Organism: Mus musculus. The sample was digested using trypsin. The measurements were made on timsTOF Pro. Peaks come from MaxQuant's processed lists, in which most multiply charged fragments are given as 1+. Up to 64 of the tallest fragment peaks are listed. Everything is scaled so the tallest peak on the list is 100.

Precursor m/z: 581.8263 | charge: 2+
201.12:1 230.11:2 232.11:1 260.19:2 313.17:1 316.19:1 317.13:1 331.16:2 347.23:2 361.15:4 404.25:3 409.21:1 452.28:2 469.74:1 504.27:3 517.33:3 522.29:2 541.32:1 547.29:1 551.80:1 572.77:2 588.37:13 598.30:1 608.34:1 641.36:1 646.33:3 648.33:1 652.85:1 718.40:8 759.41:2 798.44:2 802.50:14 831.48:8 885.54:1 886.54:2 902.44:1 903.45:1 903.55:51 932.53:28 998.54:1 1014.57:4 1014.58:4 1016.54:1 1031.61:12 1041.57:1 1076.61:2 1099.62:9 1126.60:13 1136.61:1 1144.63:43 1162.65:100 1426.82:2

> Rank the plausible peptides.
MQTK[hydroxyisobutyryl]ALGSLK - highly likely

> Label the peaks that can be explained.
y(2) = 260.19, y(3) = 347.23, y(4) = 404.25, y(5) = 517.33, y(6) = 588.37, y(7) = 802.50, y(8) = 903.55, y(8)^2 = 452.28, y(9) = 1031.61, b(3) = 361.15, b(5) = 646.33, b(6) = 759.41, b(8) = 903.45, b(9) = 1016.54, y(8)-18 = 885.54, y(9)-17 = 1014.58, b(9)-18 = 998.54, a(2) = 232.11, precursor = 1162.65